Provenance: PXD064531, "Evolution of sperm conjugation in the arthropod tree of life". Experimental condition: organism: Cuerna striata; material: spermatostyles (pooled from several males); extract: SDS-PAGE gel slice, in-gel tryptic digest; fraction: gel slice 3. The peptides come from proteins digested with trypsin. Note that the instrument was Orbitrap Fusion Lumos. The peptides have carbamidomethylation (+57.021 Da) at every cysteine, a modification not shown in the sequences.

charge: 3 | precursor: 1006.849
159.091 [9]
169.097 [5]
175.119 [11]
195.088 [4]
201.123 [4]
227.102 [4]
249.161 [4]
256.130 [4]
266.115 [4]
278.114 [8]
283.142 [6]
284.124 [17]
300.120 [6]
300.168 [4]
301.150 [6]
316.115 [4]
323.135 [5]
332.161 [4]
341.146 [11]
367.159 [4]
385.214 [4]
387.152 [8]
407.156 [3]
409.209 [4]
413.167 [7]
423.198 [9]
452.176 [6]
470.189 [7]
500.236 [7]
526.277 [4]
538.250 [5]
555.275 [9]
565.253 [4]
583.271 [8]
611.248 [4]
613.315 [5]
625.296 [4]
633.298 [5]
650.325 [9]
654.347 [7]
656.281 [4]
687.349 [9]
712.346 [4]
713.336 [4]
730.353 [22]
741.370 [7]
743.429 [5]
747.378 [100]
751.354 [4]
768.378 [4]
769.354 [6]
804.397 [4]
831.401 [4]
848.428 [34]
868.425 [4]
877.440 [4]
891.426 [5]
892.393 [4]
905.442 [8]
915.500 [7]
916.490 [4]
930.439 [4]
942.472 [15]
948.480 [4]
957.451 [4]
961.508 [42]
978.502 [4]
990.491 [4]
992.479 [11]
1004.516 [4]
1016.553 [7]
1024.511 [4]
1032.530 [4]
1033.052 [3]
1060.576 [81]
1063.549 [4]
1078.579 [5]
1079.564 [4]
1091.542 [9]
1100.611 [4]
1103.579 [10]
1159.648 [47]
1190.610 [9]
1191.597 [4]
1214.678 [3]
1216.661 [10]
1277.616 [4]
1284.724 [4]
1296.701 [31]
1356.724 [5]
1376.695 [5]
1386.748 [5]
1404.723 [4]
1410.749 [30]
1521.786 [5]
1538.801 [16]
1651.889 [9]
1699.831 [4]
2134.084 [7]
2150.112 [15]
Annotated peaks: 175.119 [y_1 +R] | 650.325 [y_5] | 747.378 [y_6 +P] | 848.428 [y_7 +T] | 961.508 [y_8 +L] | 1060.576 [y_9 +V] | 1159.648 [y_10 +V] | 1296.701 [y_11 +H] | 1410.749 [y_12 +N] | 1538.801 [y_13 +Q] | 1651.889 [y_14 +L] | 341.146 [b_4] | 470.189 [b_5 +E] | 583.271 [b_6 +I] | 769.354 [b_7 +W] | 868.425 [b_8 +V] | 930.439 [b_17++] | 633.298 [y_5-NH3] | 730.353 [y_6-NH3] | 831.401 [y_7-NH3] | 1521.786 [y_13-NH3] | 2134.084 [y_19-NH3] | 323.135 [b_4-H2O] | 452.176 [b_5-H2O] | 555.275 [a_6] | 266.115 [int PGE-H2O] | 284.124 [int PGE] | 300.120 [int PSD] | 300.168 [int IW] | 316.115 [int GEE] | 387.152 [int SPSD] | 413.167 [int PGEE] | 654.347 [int PSDILQ] | 159.091 [imm. W]
Top hit: GPGEEIWVSPSDILQNHVVLTPPYTNR [98%]
PTMs: none | Elemental formula: C136H208N36O42 | Matched intensity: 62% | Observed mass: 3017.525 Da